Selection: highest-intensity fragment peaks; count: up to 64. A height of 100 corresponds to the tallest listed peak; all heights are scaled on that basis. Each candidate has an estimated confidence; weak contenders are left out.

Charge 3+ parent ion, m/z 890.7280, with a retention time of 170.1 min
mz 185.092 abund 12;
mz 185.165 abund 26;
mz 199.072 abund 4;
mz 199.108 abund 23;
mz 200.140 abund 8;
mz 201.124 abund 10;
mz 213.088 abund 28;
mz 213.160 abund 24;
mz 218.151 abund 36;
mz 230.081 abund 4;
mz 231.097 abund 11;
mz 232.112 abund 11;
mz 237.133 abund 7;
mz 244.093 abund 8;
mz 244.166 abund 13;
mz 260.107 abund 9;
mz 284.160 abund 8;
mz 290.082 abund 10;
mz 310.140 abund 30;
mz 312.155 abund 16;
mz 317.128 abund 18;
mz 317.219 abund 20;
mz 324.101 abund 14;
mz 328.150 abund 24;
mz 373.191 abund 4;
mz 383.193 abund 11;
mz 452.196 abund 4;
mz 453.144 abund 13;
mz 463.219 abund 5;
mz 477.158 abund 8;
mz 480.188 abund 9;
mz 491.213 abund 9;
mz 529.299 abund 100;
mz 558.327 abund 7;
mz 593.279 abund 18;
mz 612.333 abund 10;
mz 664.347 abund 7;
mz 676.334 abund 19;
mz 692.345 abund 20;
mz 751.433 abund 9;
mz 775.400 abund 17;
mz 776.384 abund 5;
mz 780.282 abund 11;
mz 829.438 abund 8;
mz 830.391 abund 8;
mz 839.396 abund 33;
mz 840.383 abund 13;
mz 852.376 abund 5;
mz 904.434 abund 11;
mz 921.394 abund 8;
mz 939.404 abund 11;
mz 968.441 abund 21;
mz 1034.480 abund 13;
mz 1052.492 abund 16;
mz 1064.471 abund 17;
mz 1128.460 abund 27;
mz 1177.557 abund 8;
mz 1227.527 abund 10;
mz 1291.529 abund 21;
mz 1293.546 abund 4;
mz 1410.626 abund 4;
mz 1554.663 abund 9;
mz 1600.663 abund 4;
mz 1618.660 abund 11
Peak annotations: {"y2": 218.151, "y3": 317.219, "y5": 529.299, "y6": 676.334, "y7": 839.396, "y8": 968.441, "y10": 1291.529, "b2": 213.160, "b5": 593.279, "b6": 692.345, "b7": 852.376, "b8": 939.404, "b9": 1052.492, "y2-H2O": 200.140, "y2-NH3": 201.124, "y6-CH4SO": 612.333, "y7-CH4SO": 775.400, "y9-CH4SO": 1064.471, "y13-H2O": 1600.663, "b8-H2O": 921.394, "b9-H2O": 1034.480, "a2": 185.165, "a6": 664.347, "PD-CO internal": 185.092, "PT internal": 199.108, "PD internal": 213.088, "TE internal": 231.097, "VC[Carbamidomethyl]-CO internal": 232.112, "VC[Carbamidomethyl] internal": 260.107, "C[Carbamidomethyl]E internal": 290.082, "PTE-H2O internal": 310.140, "PDV internal": 312.155, "C[Carbamidomethyl]GV internal": 317.128, "YC[Carbamidomethyl] internal": 324.101, "PTE internal": 328.150, "PDVA internal": 383.193, "EYC[Carbamidomethyl] internal": 453.144, "C[Carbamidomethyl]GVC[Carbamidomethyl] internal": 477.158, "PTEY internal": 491.213}
Top hit: VLYC[Carbamidomethyl]GVC[Carbamidomethyl]SLPTEYC[Carbamidomethyl]EYM[Oxidation]PDVAK
Probability: 99%
Other contenders: none close
Modified residues: carbamidomethylation on C4, carbamidomethylation on C7, carbamidomethylation on C14 and oxidation on M17
Formula: C116H176N26O38S4
Precursor mass error: +3.7 ppm
Bond coverage: 13 of 21
Source protein: Density-regulated protein (DENR, O43583)

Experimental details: Source species: Homo sapiens. Recorded for this sample: material: cell line; strain: CAOV3. Digestion enzyme: trypsin. MS2 fragmentation method: HCD.